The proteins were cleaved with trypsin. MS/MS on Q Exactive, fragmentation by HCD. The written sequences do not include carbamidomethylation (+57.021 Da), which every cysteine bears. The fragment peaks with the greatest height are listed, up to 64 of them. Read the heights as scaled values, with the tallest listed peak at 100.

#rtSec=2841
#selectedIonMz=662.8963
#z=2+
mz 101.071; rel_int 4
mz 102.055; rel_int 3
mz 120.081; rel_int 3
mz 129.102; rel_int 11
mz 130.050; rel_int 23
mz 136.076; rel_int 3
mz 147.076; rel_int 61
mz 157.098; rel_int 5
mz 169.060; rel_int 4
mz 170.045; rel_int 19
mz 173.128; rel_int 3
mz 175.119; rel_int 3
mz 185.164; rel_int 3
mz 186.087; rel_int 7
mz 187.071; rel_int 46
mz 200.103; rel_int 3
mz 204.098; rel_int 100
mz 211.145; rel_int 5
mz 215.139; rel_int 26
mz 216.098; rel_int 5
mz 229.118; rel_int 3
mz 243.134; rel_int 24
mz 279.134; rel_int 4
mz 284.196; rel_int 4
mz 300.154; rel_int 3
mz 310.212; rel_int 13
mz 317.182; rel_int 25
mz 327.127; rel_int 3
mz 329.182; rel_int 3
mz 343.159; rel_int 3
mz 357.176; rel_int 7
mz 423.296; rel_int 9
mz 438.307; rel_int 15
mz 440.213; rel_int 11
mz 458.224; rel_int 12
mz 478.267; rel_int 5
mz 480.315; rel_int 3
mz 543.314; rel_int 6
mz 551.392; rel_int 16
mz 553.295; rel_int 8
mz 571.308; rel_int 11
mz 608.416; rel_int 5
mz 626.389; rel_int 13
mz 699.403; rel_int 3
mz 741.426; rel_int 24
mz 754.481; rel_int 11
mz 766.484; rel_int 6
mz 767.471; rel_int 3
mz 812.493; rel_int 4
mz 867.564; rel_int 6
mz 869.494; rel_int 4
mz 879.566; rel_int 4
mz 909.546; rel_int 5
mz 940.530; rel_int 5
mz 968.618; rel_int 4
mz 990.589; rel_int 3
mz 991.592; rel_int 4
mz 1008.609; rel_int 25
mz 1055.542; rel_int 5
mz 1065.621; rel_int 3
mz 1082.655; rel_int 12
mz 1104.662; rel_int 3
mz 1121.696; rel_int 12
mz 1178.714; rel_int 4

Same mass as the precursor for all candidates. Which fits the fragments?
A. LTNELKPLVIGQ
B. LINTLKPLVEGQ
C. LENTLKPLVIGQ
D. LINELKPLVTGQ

Choice C, LENTLKPLVIGQ. b and y ions that find a matching peak: 15 for A, 4 for B, 17 for C and 4 for D.

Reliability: confident
Peak identities:
| m/z | ion |
|---|---|
| 147.076 | y1 +Q |
| 204.098 | y2 +G |
| 317.182 | y3 +I |
| 626.389 | y6 +PLV |
| 754.481 | y7 +K |
| 867.564 | y8 +L |
| 968.618 | y9 +T |
| 1082.655 | y10 +N |
| 243.134 | b2 +LE |
| 357.176 | b3 +N |
| 458.224 | b4 +T |
| 571.308 | b5 +L |
| 699.403 | b6 +K |
| 909.546 | b8 +PL |
| 1008.609 | b9 +V |
| 1121.696 | b10 +I |
| 1178.714 | b11 +G |
| 130.050 | y1-NH3 |
| 186.087 | y2-H2O |
| 187.071 | y2-NH3 |
| 300.154 | y3-NH3 |
| 1065.621 | y10-NH3 |
| 440.213 | b4-H2O |
| 553.295 | b5-H2O |
| 990.589 | b9-H2O |
| 1104.662 | b10-NH3 |
| 215.139 | a2 |
| 329.182 | a3 |
| 543.314 | a5 |
| 211.145 | int(PL) |
| 216.098 | int(NT) |
| 310.212 | int(PLV) |
| 423.296 | int(PLVI) |
| 438.307 | int(KPLV) |
| 480.315 | int(PLVIG) |
| 101.071 | Q immonium |
| 102.055 | E immonium |